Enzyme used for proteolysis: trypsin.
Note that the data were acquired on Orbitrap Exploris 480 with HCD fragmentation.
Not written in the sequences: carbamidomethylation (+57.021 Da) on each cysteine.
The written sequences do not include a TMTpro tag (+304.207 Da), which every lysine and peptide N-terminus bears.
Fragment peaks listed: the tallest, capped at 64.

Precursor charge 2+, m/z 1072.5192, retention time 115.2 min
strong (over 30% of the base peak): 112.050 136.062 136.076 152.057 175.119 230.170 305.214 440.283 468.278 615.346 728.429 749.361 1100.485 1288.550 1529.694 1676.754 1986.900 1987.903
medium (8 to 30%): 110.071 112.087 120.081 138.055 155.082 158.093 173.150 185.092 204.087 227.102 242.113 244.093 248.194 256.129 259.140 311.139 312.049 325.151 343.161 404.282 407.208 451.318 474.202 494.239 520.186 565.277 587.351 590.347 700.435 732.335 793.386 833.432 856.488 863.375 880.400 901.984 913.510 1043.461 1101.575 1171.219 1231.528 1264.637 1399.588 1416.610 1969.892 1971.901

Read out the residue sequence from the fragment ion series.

The precursor appears at m/z 1072.5192 with charge 2+; its neutral mass is 2143.024 Da.

From the C-terminus, the y series, with water plus one proton (19.018) as its origin:
y1 175.119: +156.101 = R
y3 407.208: +232.089 = a gap that fits M + T (order open)
y4 494.239: +87.031 = S
y5 565.277: +71.038 = A
y7 749.361: +184.084 = a gap that fits P + S (order open)
y8 880.400: +131.039 = M
y9 1043.461: +163.061 = Y
y10 1100.485: +57.024 = G
y11 1231.528: +131.043 = M
y12 1288.550: +57.022 = G
y13 1416.610: +128.060 = Q
y14 1529.694: +113.084 = L/I
y15 1676.754: +147.060 = F
The gap from the last y ion to the whole peptide (MH+) is 467.28, which corresponds to Y with the terminal +304.21

b series, N-terminal residue first, counted from a proton (1.007):
b1 468.278: +467.271 = Y with the terminal +304.21
b2 615.346: +147.068 = F
b3 728.429: +113.083 = L/I
b4 856.488: +128.059 = Q
b5 913.510: +57.022 = G
b7 1101.575: +188.065 = a gap that fits G + M, or S + T (order open)
b8 1264.637: +163.062 = Y

These steps get as far as YFLQGMGYM[184.084]AS[232.089]R, leaving the gaps open. I and L are not distinguished.

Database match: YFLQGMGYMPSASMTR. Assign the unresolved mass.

- PS: calculated 184.085, observed 184.084
- MT: calculated 232.088, observed 232.089
Peptide mass: 2143.023 Da (calculated).

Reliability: 0.99
Annotated peaks:
- 112.087: imm. R-NH3
- 120.081: imm. F
- 136.076: imm. Y
- 158.093: y1-NH3+
- 175.119: y1+
- 185.092: internal-PS
- 256.129: internal-PSA
- 259.140: y2-NH3+
- 305.214: intact tag
- 343.161: internal-PSAS
- 407.208: y3+
- 440.283: a1+
- 468.278: b1+
- 474.202: internal-PSASM
- 494.239: y4+
- 565.277: y5+
- 587.351: a2+
- 615.346: b2+
- 700.435: a3+
- 728.429: b3+
- 732.335: y7-NH3+
- 749.361: y7+
- 856.488: b4+
- 863.375: y8-NH3+
- 880.400: y8+
- 913.510: b5+
- 1043.461: y9+
- 1100.485: y10+
- 1101.575: b7+
- 1231.528: y11+
- 1264.637: b8+
- 1288.550: y12+
- 1399.588: y13-NH3+
- 1416.610: y13+
- 1529.694: y14+
- 1676.754: y15+